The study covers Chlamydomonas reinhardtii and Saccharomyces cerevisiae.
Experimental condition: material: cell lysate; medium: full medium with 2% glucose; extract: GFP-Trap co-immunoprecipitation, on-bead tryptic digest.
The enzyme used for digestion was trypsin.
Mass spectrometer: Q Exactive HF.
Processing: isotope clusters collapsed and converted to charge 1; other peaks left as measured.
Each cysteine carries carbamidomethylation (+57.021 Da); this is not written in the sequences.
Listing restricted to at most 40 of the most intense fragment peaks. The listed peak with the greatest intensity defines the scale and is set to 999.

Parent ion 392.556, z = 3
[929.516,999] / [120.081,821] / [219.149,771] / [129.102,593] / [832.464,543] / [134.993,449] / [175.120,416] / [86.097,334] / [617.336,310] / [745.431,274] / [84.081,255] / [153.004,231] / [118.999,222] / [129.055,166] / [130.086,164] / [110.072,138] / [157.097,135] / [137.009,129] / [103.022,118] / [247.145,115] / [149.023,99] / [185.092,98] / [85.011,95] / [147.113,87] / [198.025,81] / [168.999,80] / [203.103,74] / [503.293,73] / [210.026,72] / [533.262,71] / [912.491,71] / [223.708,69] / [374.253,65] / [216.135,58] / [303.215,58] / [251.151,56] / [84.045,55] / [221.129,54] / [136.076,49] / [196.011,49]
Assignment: FVPSKNEAKR
Probability correct: 99%
Mods: none
Molecular formula: C52H86N16O15
Calculated mass: 1174.6459 Da
Matched intensity: 60%
Cleavages seen: 8 of 9
Source protein: Ribosome biogenesis protein ERB1 (ERB1, Q04660)
Assigned peaks: 84.045 = Imm-E-H2O | 84.081 = Imm-K-NH3 | 120.081 = Imm-F | 157.097 = int. PS-CO | 175.120 = y1 | 185.092 = int. PS | 216.135 = int. SK | 219.149 = a2 | 247.145 = b2 | 303.215 = y2 | 374.253 = y3 | 503.293 = y4 | 617.336 = y5 | 745.431 = y6 | 832.464 = y7 | 912.491 = y8-NH3 | 929.516 = y8